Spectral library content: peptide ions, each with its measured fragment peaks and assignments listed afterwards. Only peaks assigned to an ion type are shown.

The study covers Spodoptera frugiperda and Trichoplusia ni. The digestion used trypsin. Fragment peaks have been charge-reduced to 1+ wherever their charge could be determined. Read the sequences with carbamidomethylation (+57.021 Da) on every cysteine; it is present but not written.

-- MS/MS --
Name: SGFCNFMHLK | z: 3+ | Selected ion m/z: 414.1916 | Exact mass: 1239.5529
110.071=19 <immonium H>
117.066=9 <a2>
120.081=100 <immonium F>
129.102=12 <y1-H2O>
130.086=8 <y1-NH3>
133.043=12 <immonium C(cam)>
145.061=7 <b2>
147.113=11 <y1>
177.102=15 <int(GF-CO)>
205.097=3 <int(GF)>
223.155=4 <int(HL-CO)>
251.150=10 <int(HL)>
260.196=6 <y2>
269.107=6 <int(MH)>
274.118=3 <b3-H2O>
275.079=4 <int(CN)>
308.105=2 <int(FC)>
382.189=3 <int(MHL)>
397.253=8 <y3>
416.174=4 <int(FMH)>
422.147=4 <int(FCN)>
528.295=5 <y4>
530.215=2 <int(NFMH)>
675.363=5 <y5>
789.405=4 <y6>
932.411=3 <y7-NH3>
949.435=6 <y7>
How sure: almost certain, 99%

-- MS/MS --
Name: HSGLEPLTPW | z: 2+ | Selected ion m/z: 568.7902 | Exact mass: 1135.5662
110.072=21 <immonium H>
143.118=3 <int(GL-CO)>
171.113=5 <int(GL)>
183.149=4 <int(PL-CO)>
197.128=2 <int(LT-H2O)>
199.108=4 <int(TP)>
205.097=15 <y1>
211.144=3 <int(PL)>
215.139=2 <int(LT)>
225.098=12 <b2>
240.134=2 <int(SGL-H2O)>
258.145=3 <int(SGL)>
282.119=3 <b3>
294.182=6 <int(PLT-H2O)>
302.150=100 <y2>
312.192=3 <int(PLT)>
367.209=5 <a4>
387.188=2 <int(SGLE)>
395.204=10 <b4>
403.194=4 <y3>
496.251=5 <a5>
506.235=7 <b5-H2O>
524.246=27 <b5>
706.390=4 <a7>
734.382=4 <b7>
807.434=2 <a8>
817.419=8 <b8-H2O>
835.431=4 <b8>
How sure: almost certain, 99%